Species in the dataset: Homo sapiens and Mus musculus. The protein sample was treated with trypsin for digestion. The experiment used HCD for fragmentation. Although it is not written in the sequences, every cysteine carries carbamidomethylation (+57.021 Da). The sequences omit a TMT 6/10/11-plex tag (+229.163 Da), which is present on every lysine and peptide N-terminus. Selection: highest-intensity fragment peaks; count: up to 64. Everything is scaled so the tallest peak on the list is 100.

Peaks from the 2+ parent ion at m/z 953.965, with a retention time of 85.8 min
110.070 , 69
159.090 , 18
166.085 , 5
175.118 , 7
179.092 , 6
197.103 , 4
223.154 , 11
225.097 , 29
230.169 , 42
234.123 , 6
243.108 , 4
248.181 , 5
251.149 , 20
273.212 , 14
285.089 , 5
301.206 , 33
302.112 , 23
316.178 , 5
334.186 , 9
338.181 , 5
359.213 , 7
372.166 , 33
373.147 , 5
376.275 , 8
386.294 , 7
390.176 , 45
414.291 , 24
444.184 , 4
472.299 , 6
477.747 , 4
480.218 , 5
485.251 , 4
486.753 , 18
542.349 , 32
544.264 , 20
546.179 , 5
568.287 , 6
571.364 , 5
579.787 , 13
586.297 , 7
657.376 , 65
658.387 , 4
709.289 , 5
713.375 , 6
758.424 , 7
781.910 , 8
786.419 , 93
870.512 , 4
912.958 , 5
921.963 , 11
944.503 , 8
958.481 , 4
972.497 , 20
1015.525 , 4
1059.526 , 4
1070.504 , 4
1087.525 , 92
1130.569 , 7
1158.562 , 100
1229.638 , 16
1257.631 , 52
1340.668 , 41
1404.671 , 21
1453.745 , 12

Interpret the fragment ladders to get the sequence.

Precursor m/z 953.965 at 2+ works out to 1905.915 Da neutral mass.

b ladder, read from the N-terminal end, beginning with a proton (1.007):
b1 301.206: +300.199 = A with the terminal +229.16
b2 414.291: +113.085 = L/I
b3 542.349: +128.058 = Q
b4 657.376: +115.027 = D
b5 786.419: +129.043 = E
b6 972.497: +186.078 = W
b7 1087.525: +115.028 = D
b8 1158.562: +71.037 = A
b9 1257.631: +99.069 = V
b10 1404.671: +147.040 = M(+15.99)
Difference between MH+ less water and the last b ion: 484.24 = a gap that this step does not resolve

Result: ALQDEWDAVM(ox)[484.24], incomplete where a mass is shown. I and L are not distinguished.

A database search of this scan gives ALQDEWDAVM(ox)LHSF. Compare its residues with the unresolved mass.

- LHSF: calculated 484.243, observed 484.24
Peptide mass: 1905.913 Da (calculated).

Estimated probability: 99%
Fragment ions:
ion	m/z
b8	1158.562
b5	786.419
b7	1087.525
imm. H	110.070
b4	657.376
b9	1257.631
y3	390.176
tag ion	230.169
b10-CH4SO	1340.668
y3-H2O	372.166
b1	301.206
b3	542.349
internal-HS	225.097
b2	414.291
internal-WD	302.112
b10	1404.671
b6	972.497
internal-LH	251.149
imm. W	159.090
a9	1229.638
a1	273.212
b11-CH4SO	1453.745
internal-LH-CO	223.154
precursor-CH4SO++	921.963
a6	944.503
a5	758.424
y5-CH4SO	586.297
a8	1130.569
a2	386.294
y1	166.085
internal-DEWD	546.179
internal-LHS	338.181
y4-H2O	485.251
a7	1059.526
b7-NH3	1070.504
internal-HS-CO	197.103